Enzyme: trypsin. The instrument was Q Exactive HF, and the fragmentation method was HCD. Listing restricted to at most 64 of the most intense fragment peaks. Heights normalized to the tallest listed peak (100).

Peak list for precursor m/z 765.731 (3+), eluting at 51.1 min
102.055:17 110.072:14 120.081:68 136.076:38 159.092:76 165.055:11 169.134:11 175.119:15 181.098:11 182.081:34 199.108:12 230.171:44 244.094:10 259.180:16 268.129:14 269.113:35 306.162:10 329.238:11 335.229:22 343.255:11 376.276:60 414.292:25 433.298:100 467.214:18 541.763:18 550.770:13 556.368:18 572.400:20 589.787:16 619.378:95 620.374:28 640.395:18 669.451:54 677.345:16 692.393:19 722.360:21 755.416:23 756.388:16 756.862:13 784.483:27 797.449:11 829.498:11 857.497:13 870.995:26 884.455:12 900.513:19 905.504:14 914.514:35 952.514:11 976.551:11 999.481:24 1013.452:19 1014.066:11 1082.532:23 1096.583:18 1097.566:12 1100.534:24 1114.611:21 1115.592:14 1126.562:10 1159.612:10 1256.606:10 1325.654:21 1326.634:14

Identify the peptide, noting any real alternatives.
1. (+229.16)-IAPEDEDTVGSWFWGK(+229.16) (prob. 99%)

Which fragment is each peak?
mz,ion
102.055,imm. E
120.081,imm. F
159.092,imm. W
230.171,cleaved tag
343.255,b1
376.276,y1
414.292,b2
433.298,y2
619.378,y3
755.416,b5
884.455,b6
999.481,b7
1082.532,b8-H2O
1096.583,y7
1100.534,b8
1325.654,b11-H2O

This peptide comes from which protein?
G-protein coupled receptor-associated sorting protein 1 (Gprasp1, Q920R4), residues 800 to 815.

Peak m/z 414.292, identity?
The signal at m/z 414.292 corresponds to b2, namely the first 2 residues (IA), charge 1+.

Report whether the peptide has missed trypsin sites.
None present.

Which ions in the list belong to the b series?
b1, b2, b5, b6, b7 and b8.